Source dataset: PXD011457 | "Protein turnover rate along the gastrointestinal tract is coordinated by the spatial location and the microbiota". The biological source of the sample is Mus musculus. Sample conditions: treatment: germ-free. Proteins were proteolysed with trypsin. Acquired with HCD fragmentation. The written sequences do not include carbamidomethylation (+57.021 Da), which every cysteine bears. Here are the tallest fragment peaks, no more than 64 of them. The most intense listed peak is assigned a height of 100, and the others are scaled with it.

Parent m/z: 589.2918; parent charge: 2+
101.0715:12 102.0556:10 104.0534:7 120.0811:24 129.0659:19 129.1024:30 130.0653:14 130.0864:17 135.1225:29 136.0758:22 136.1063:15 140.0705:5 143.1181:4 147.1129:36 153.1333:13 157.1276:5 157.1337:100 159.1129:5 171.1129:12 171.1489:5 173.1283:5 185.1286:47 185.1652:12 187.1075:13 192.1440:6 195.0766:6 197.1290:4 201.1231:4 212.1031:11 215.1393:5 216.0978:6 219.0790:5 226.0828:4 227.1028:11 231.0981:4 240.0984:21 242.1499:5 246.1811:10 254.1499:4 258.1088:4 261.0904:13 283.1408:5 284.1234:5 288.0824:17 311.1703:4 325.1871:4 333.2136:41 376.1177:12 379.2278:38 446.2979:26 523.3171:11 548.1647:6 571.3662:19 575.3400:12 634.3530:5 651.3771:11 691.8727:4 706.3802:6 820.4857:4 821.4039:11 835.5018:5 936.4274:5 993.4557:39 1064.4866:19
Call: LAGDDMEISVK (very high)
Theoretical neutral mass: 1176.5696 Da
Cleavages seen: 10 of 10
Taxon: Mus musculus
Observed mass: 1176.569 Da
Order taken from the database: none
Ion assignments: 157.13 [a2], 185.13 [b2], 333.21 [y3], 993.46 [y9], 147.11 [y1], 129.10 [y1-H2O], 446.30 [y4], 129.07 [int. AG], 1064.49 [y10], 130.09 [y1-NH3], 288.08 [int. GDD], 187.11 [int. SV], 261.09 [int. ME], 575.34 [y5], 376.12 [int. DME], 101.07 [int. AG-CO], 821.40 [y7], 102.06 [imm(E)], 246.18 [y2], 104.05 [imm(M)], 706.38 [y6], 242.15 [b3], 159.11 [int. SV-CO], 936.43 [y8], 173.13 [int. IS-CO], 201.12 [int. IS]